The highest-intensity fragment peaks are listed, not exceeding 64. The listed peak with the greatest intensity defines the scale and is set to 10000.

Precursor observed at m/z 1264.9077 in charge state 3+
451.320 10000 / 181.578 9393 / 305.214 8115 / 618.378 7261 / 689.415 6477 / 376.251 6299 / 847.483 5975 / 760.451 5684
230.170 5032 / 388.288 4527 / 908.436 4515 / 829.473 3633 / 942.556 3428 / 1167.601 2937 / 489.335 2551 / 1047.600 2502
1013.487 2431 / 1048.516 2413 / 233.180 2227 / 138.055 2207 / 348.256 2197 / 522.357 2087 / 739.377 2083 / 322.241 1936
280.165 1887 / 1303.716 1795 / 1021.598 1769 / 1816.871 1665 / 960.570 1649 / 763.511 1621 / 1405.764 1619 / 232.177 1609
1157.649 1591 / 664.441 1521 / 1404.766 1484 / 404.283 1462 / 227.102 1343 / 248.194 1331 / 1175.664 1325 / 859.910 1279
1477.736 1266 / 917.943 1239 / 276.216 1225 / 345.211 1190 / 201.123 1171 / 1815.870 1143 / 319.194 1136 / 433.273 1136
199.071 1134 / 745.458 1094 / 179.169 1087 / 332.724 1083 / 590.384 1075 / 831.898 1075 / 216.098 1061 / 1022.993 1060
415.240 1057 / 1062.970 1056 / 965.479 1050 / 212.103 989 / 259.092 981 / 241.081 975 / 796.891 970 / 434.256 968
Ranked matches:
1. (tmtpro)-ALEAASLSQQTPS(ph)LPGS(ph)DS(ph)EEEEEVGRK(tmtpro) [85%]
2. (tmtpro)-ALEAASLSQQT(ph)PSLPGS(ph)DS(ph)EEEEEVGRK(tmtpro) [5%]
Positional isomers that this scan does not fully resolve.
Molecular formula: C137[13C]14H251N36[15N]4O66P3
Monoisotopic mass: 3791.7078 Da
Intensity explained: 57%
Bond coverage: 15 of 27
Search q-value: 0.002
Taxon: Mus musculus
Residues whose order the peaks leave open: P12-E22, G26-R27
Assignments for the leading candidate: int(SL) 201.123, int(SQ) 216.098, int(EE-H2O) 241.081, int(EE) 259.092, whole tag 305.214, y3(2+) 332.724, a1 348.256, b1 376.251, y1 451.320, b2 489.335, a3 590.384, b3 618.378, y3 664.441, b4 689.415, y10-H3PO4(2+) 739.377, b5 760.451, y4 763.511, y11-H3PO4(2+) 796.891, b6-H2O 829.473, b6 847.483, b7-H2O 942.556, b7 960.570, y6 1021.598, b8 1047.600, b9-H2O 1157.649, b9 1175.664, b10 1303.716, b11 1404.766, b11+i 1405.764, y10-H3PO4 1477.736

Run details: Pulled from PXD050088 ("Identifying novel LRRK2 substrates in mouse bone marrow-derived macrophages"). The biological source of the sample is Mus musculus. Recorded for this sample: material: bone marrow-derived macrophages. The proteins underwent trypsin digestion. Instrument and fragmentation method: Orbitrap Eclipse, HCD.